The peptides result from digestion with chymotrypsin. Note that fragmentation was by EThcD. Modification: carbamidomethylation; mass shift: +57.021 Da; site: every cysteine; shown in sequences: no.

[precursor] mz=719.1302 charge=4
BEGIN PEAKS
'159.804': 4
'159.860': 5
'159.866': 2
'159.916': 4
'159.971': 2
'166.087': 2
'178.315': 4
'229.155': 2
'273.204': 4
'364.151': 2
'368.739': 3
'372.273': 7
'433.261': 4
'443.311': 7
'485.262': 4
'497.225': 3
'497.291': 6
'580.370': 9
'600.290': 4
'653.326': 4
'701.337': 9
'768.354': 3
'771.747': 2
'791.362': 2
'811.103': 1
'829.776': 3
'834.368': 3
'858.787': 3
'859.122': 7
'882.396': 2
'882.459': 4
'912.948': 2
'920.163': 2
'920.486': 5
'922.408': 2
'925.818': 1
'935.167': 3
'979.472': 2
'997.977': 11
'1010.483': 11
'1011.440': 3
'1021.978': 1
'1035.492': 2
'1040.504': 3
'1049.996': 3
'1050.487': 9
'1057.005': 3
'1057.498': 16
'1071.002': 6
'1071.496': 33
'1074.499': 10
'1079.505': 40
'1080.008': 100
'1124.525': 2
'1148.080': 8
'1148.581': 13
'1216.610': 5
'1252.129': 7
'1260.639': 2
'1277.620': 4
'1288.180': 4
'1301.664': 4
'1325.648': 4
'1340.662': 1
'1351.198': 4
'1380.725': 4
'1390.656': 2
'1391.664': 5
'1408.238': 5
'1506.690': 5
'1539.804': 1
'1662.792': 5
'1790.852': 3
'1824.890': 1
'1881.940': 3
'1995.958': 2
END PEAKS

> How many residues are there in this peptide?
27 residues in total.

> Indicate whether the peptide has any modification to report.
No reportable modification.

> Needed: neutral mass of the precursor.
M = (m/z − 1.00728) × 4 = 2872.492 Da.

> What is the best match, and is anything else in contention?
{"RVVAHREQREGSLQVGNEAPVTGSSPL": 0.99}

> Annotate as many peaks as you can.
229.155 y2; 1881.940 z19; 1148.080 z22^2; 1216.610 z23^2; 1252.129 z24^2; 1301.664 z25^2; 1351.198 z26^2; 771.747 b21^3; 882.459 b25^3; 273.204 c2; 372.273 c3; 443.311 c4; 580.370 c5; 368.739 c6^2; 433.261 c7^2; 497.291 c8^2; 811.103 c22^3; 1288.180 c24^2; 859.122 c24^3; 920.486 c26^3; 1148.581 z22^2 isotope

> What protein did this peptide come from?
Agrin (AGRN, O00468), residues 1977 to 2003.

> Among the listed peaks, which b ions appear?
b21 and b25.